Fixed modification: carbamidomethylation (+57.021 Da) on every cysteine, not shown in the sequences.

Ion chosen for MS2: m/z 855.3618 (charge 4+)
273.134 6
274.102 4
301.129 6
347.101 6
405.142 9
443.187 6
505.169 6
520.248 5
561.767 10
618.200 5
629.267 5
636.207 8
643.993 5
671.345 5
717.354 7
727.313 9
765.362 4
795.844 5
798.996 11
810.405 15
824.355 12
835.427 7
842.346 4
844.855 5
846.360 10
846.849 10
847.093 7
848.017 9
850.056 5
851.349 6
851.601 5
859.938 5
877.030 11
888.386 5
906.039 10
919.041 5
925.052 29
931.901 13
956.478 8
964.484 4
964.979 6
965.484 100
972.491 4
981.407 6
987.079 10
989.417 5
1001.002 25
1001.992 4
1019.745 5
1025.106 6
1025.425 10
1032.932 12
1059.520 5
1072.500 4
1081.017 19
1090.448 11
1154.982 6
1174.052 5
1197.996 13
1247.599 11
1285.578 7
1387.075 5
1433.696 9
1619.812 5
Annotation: 443.19 -> b4-NH3; 561.77 -> y10²⁺; 629.27 -> b5-NH3; 727.31 -> y13²⁺; 795.84 -> y14²⁺; 799.00 -> y22³⁺; 824.36 -> y15²⁺; 848.02 -> y23³⁺; 877.03 -> y24³⁺; 888.39 -> y16²⁺; 906.04 -> y25³⁺; 925.05 -> y26³⁺; 931.90 -> y17²⁺; 981.41 -> b26³⁺; 987.08 -> y27³⁺; 989.42 -> y18²⁺; 1025.11 -> y28³⁺; 1032.93 -> y19²⁺; 1090.45 -> y20²⁺; 1198.00 -> y22²⁺; 1387.08 -> y26²⁺
Hits:
#1 TSR[+0.9840]NWGSSFSQDSDSQGHSEDSERWSGSASR (good)
Molecular formula: C137H200N46O58 | Monoisotopic mass: 3417.4115 Da | Mass error: +1.9 ppm | Intensity explained: 34% | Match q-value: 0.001 | Protein: Filaggrin (FLG, P20930) | Protein's organism: Homo sapiens | Precursor neutral mass: 3417.418 Da | Order taken from the database: T1-R3, S10-Q11, S19-D21, S22-S26, G27-R31

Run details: The sample originates from Homo sapiens. The sample: material: reconstructed human epidermis. Proteolytic enzyme: trypsin. The measurements were made on Q Exactive HF.